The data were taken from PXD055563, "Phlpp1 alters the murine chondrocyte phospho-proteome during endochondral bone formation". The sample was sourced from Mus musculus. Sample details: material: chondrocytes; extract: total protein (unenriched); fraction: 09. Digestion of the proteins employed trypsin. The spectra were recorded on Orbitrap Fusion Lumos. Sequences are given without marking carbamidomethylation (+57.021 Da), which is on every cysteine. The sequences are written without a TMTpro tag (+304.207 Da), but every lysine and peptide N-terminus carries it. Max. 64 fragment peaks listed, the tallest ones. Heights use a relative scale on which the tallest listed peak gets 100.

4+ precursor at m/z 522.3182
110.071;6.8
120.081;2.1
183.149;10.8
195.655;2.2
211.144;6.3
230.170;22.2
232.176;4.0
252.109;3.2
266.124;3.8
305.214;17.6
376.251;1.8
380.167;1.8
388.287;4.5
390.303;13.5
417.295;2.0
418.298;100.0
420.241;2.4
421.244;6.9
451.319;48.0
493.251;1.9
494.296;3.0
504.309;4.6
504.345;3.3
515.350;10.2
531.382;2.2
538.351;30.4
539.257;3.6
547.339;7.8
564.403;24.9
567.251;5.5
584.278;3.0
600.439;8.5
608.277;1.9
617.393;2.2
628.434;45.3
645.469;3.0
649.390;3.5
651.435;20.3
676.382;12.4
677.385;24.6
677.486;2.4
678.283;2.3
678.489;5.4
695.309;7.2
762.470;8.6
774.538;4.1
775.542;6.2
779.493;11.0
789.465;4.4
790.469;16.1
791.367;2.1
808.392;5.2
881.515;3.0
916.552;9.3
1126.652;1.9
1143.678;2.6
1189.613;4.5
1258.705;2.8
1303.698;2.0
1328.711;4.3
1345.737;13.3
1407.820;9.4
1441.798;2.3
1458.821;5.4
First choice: IPLLSDLNHQISK - 0.99
Mods: only the fixed ones | Precursor mass error: -0.3 ppm | Bonds covered: 11 of 12 | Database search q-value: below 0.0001 | Taxon: Mus musculus | Measured neutral mass: 2085.244 Da | Stretches of unproven order: L7-N8
Peaks accounted for:
* 110.071 = immonium H
* 183.149 = PL-CO internal
* 211.144 = PL internal
* 252.109 = NH internal
* 266.124 = HQ internal
* 305.214 = cleaved tag
* 380.167 = NHQ internal
* 390.303 = a1
* 418.298 = b1
* 420.241 = y8 3+
* 451.319 = y1
* 493.251 = LNHQ internal
* 515.350 = b2
* 538.351 = y2
* 600.439 = a3
* 628.434 = b3
* 651.435 = y3
* 762.470 = y4-NH3
* 779.493 = y4
* 916.552 = y5
* 1126.652 = y7-NH3
* 1143.678 = y7
* 1258.705 = y8
* 1328.711 = y9-NH3
* 1345.737 = y9
* 1441.798 = y10-NH3
* 1458.821 = y10